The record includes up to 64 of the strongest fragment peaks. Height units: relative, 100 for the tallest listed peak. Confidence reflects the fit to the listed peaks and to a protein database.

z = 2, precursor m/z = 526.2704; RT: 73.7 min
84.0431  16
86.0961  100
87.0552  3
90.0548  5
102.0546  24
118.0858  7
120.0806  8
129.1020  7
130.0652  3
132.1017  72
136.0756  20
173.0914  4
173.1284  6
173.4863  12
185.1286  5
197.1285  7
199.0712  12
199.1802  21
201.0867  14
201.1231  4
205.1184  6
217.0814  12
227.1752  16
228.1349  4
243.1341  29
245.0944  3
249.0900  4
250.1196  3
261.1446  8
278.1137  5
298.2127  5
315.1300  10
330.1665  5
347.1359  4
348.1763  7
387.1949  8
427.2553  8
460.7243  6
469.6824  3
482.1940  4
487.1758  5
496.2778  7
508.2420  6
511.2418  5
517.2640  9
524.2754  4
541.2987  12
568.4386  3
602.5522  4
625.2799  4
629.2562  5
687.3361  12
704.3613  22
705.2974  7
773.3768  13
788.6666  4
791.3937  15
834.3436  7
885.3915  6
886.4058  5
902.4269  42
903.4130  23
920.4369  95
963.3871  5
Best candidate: LLAENYSEL
Confidence: 0.99
Other candidates: n/a
Mods: none; Calculated monoisotopic mass: 1050.5233 Da; Explained intensity: 80%; Organism: Homo sapiens; Measured neutral mass: 1050.526 Da
Fragment annotation: 84.04 imm E-18, 86.10 imm L/I, 87.06 imm N, 102.05 imm E, 132.10 y1, 136.08 imm Y, 173.09 int. AE-28, 185.13 int. LA, 199.07 int. SE-18, 199.18 a2, 201.09 int. AE, 217.08 int. SE, 227.18 b2, 243.13 y2-18, 250.12 int. NY-28, 261.14 y2, 278.11 int. NY, 298.21 b3, 315.13 int. AEN, 330.17 y3-18, 348.18 y3, 427.26 b4, 511.24 y4, 517.26 prec-18(2+), 524.28 b5-17, 541.30 b5, 625.28 y5, 687.34 b6-17, 704.36 b6, 773.38 b7-18, 791.39 b7, 902.43 b8-18, 903.41 b8-17, 920.44 b8

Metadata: Source species: Homo sapiens. Conditions of this sample: run type: fraction series; strain: SK-N-MC expressing HLA-A*02:01; material: cells; health: Ewing sarcoma; treatment: untreated; extract: HLA class I peptides (bb7.2 immunoprecipitation); fraction: 1. These peptides were analyzed without prior protease digestion. What were the spectra measured on? Orbitrap Fusion.